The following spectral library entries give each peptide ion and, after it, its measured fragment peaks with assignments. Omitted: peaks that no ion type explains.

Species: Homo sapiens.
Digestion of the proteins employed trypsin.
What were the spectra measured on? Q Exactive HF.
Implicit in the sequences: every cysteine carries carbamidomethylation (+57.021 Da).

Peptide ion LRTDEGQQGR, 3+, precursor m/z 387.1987
101.071 = 272 = Q immonium
102.056 = 220 = E immonium
112.087 = 123 = R-NH3 immonium
158.093 = 218 = y1-NH3
175.119 = 580 = y1
186.087 = 144 = int. GQ
215.114 = 62 = y2-NH3
217.082 = 157 = int. TD
232.141 = 699 = y2
253.166 = 400 = b2-NH3
270.192 = 176 = b2
342.189 = 65 = y3-H2O
343.171 = 309 = y3-NH3
360.199 = 927 = y3
373.182 = 178 = int. RTD
471.232 = 410 = y4-NH3
486.267 = 999 = b4
488.256 = 154 = y4
528.248 = 200 = y5-NH3
545.278 = 184 = y5
587.315 = 130 = a5
615.308 = 304 = b5
672.332 = 318 = b6
Confidence in the match: almost certain, 99%